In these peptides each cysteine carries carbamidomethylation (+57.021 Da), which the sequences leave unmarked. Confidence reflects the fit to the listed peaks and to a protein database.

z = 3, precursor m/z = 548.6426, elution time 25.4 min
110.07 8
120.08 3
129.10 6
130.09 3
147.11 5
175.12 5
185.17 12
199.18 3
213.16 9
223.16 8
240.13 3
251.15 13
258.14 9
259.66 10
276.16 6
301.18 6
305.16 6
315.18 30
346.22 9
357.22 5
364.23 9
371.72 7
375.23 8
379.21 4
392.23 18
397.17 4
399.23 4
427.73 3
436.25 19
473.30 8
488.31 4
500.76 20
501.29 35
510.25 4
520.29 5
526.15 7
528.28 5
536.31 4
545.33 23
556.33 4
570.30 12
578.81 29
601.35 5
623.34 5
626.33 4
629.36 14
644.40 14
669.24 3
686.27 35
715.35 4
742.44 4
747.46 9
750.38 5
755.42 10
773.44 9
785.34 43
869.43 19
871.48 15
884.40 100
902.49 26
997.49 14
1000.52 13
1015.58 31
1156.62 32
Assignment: HILHQLEEVGLVEK
Probability: 0.99
Precursor error: +1.0 ppm | Bond coverage: 12 of 13 | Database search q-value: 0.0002 | Protein match: Small ribosomal subunit protein eS19 (PPAR00522_LOCUS6168, A0A7S0UYS0) | Neutral mass: 1642.906 Da | Order not fixed by the main ion series: H1-I2
Peaks accounted for: 147.11 y1, 276.16 y2, 375.23 y3, 488.31 y4, 545.33 y5, 644.40 y6, 773.44 y7, 902.49 y8, 1015.58 y9, 251.15 b2, 364.23 b3, 501.29 b4, 629.36 b5, 315.18 b5++, 742.44 b6, 371.72 b6++, 871.48 b7, 436.25 b7++, 1000.52 b8, 500.76 b8++, 1156.62 b10, 578.81 b10++, 129.10 y1-H2O, 130.09 y1-NH3, 258.14 y2-H2O, 357.22 y3-H2O, 346.22 b3-H2O, 427.73 b7-NH3++, 570.30 b10-NH3++, 223.16 a2, 473.30 a4, 185.17 internal-LV-CO, 213.16 internal-LV, 379.21 internal-LHQ, 399.23 internal-EVGL, 110.07 H immonium

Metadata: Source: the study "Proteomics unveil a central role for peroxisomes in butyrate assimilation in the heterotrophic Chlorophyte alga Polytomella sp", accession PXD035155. The sample was obtained from Polytomella sp. SAG 198.80. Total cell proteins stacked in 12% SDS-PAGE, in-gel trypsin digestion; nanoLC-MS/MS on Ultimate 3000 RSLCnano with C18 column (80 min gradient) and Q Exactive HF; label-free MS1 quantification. Conditions of this sample: strain: SAG 198.80; material: cells; medium: HBP medium with butyrate (1 gC/L); time: exponential growth phase. The enzyme used for digestion was trypsin. Mass spectrometer used: Q Exactive HF.